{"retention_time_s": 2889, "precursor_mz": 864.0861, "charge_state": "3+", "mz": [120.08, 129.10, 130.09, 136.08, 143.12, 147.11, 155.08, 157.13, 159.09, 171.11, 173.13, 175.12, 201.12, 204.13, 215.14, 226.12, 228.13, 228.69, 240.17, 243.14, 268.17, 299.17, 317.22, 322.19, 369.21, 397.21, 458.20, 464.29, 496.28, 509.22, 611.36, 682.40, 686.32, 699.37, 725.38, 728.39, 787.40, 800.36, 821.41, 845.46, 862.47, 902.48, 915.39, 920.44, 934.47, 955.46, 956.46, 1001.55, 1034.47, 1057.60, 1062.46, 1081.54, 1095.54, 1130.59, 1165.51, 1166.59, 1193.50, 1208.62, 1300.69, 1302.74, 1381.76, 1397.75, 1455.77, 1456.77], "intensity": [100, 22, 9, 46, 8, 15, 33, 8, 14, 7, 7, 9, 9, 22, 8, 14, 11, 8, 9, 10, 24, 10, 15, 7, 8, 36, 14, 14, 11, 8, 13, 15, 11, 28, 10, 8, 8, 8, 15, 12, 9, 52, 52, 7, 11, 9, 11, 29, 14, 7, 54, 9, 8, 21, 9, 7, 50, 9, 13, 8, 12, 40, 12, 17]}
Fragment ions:
147.11 → y1+
204.13 → y2+
317.22 → y3+
464.29 → y4+
611.36 → y5+
682.40 → y6+
845.46 → y7+
902.48 → y8+
1001.55 → y9+
1130.59 → y10+
1300.69 → y12+
1397.75 → y13+
699.37 → y13++
322.19 → b3+
686.32 → b7+
800.36 → b8+
915.39 → b9+
458.20 → b9++
1062.46 → b10+
1193.50 → b11+
129.10 → y1-H2O+
130.09 → y1-NH3+
157.13 → a2+
1034.47 → a10+
1165.51 → a11+
143.12 → GL-CO internal
155.08 → PG internal
171.11 → GL internal
215.14 → LE-CO internal
243.14 → LE internal
268.17 → PGL internal
397.21 → PGLE internal
496.28 → PGLEV internal
120.08 → immonium F
136.08 → immonium Y
Top candidate: LAHSGGYNDFMPGLEVGYAFFLGK
Probability: 0.99
Modifications: none
Molecular formula: C122H172N28O33S
Calculated mass: 2589.2362 Da
Share of listed intensity explained: 75%
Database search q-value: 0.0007
Residues whose order the peaks leave open: L1-H3, S4-Y7, G13-L14

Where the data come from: Proteins were proteolysed with trypsin. Mass spectrometer Q Exactive HF, fragmentation HCD.